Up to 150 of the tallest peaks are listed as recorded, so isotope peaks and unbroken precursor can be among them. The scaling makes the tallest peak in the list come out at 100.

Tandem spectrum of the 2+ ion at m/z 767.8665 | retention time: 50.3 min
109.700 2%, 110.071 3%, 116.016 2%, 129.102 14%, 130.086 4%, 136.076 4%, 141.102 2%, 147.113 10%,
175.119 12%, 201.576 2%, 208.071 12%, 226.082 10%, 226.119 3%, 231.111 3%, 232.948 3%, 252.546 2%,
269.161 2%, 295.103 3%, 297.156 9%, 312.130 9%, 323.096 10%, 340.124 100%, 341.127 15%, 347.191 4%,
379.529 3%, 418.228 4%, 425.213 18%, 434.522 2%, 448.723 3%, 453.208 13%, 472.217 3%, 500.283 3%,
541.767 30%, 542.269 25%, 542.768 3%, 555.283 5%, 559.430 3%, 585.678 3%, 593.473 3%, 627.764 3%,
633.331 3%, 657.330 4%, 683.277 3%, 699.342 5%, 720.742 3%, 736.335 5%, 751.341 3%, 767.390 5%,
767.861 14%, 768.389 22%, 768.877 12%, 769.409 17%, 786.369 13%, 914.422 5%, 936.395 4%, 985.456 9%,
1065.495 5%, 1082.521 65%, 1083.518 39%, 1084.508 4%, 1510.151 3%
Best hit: (pyro)-QNNLPAQSGSHAAEK
Match confidence: 99%
Cleavages seen: 11 of 14; Protein: Ankyrin repeat domain-containing protein 27 (ANKRD27, Q96NW4); Protein's organism: Homo sapiens; Precursor neutral mass: 1533.718 Da
Fragment ions:
  110.071 imm(H)
  129.102 y1-H2O
  130.086 y1-NH3
  147.113 y1
  208.071 b2-H2O
  226.082 b2
  297.156 int(PAQ)
  312.130 a3
  323.096 b3-NH3
  340.124 b3
  341.127 b3 iso1
  347.191 y3
  418.228 y4
  425.213 a4
  448.723 y9-H2O^2+
  453.208 b4
  541.767 y11^2+
  542.269 y11^2+ iso1
  542.768 y11^2+ iso2
  555.283 y5
  699.342 y7
  767.861 prec^2+
  786.369 y8
  914.422 y9
  985.456 y10
  1065.495 y11-NH3
  1082.521 y11
  1083.518 y11 iso1

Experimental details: Organism of origin: Homo sapiens. Sample details: strain: primary erythroid progenitor (CFU-E) cells; material: whole cell lysate; clinical group: healthy donor; treatment: unstimulated, growth factor deprived; method: label-free LC-MS/MS, Q Exactive. Peptides were produced with trypsin as the protease. The peptide ions were fragmented by HCD.